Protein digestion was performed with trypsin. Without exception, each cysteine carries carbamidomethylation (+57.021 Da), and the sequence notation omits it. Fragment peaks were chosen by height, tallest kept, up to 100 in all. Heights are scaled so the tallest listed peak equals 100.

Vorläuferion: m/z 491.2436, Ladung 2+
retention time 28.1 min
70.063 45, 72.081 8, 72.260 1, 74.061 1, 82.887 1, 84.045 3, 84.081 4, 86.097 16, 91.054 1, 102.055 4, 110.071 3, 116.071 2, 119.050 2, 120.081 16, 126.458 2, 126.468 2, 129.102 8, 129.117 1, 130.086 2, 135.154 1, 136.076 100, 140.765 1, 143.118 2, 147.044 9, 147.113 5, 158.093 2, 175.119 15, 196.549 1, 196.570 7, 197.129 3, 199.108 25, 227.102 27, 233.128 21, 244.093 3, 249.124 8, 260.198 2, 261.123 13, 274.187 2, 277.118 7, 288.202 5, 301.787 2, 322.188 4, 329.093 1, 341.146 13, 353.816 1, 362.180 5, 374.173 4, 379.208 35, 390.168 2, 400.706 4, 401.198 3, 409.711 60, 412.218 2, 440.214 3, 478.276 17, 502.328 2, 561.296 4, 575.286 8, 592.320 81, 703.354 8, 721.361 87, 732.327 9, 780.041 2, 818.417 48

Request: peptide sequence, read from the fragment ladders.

Precursor m/z 491.2436 at 2+ works out to 980.473 Da neutral mass.

y ladder (C-terminus first), start = water + proton (19.018):
y1 175.119: +156.101 = R
y2 322.188: +147.069 = F
y3 379.208: +57.020 = G
y4 478.276: +99.068 = V
y5 592.320: +114.044 = N
y6 721.361: +129.041 = E
y7 818.417: +97.056 = P
What is left from the last y ion to MH+: 163.06 = Y

Start at 1.007 (a proton) and follow the b series from the N-terminus:
b2 261.123: +260.116 = possibly L/I + M(+15.99), or P + Y
b3 390.168: +129.045 = E

Peptide matched to the spectrum: YPENVGFR, computed mass 980.472 Da.

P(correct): 99%
Peak annotations: 136.08 = imm Y | 721.36 = y6 | 592.32 = y5 | 409.71 = y7^2 | 818.42 = y7 | 379.21 = y3 | 227.10 = PE internal | 199.11 = PE-CO internal | 233.13 = a2 | 478.28 = y4 | 120.08 = imm F | 175.12 = y1 | 261.12 = b2 | 341.15 = PEN internal | 703.35 = y6-H2O | 72.08 = imm V | 362.18 = y3-NH3 | 322.19 = y2 | 102.06 = imm E | 400.71 = y7-H2O^2 | 440.21 = PENV internal | 84.05 = imm E-H2O | 244.09 = EN internal | 401.20 = y7-NH3^2 | 158.09 = y1-NH3 | 390.17 = b3